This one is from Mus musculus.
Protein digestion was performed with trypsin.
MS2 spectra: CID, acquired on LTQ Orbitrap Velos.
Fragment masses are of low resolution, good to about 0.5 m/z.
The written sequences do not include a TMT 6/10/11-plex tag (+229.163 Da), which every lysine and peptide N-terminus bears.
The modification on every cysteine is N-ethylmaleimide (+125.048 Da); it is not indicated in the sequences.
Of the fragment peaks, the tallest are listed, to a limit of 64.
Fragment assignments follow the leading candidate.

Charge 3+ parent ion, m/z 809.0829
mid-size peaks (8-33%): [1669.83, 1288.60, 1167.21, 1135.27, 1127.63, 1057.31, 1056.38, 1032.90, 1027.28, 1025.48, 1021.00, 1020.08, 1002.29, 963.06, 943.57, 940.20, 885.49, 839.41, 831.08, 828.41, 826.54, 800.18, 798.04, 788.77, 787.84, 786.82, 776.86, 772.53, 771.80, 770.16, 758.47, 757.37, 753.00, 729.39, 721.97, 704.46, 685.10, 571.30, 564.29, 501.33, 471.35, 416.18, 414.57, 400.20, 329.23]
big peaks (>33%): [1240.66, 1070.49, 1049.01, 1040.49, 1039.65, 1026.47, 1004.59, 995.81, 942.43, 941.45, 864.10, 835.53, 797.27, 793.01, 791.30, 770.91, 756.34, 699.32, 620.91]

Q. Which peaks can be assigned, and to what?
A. 329.23: y3, 400.20: y4, 501.33: y5, 699.32: y7, 756.34: y8, 885.49: y9, 942.43: y10, 1056.38: y11, 828.41: b6, 941.45: b7, 1070.49: b8, 1127.63: b9, 564.29: b9^2, 1240.66: b10, 620.91: b10^2, 770.91: b13^2, 1669.83: b14, 835.53: b14^2, 864.10: b15^2, 963.06: b17^2, 1049.01: b19^2, 1004.59: b18-H2O^2, 729.39: a5, 826.54: b14-H2O^2 or y17-NH3^2, 943.57: y10 13C

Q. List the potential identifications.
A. GPELMAIEGLENGEGPTTAGPR
Confidence in the match: 0.99

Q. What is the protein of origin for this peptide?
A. Caskin-2 (Caskin2, Q8VHK1), residues 641 to 662.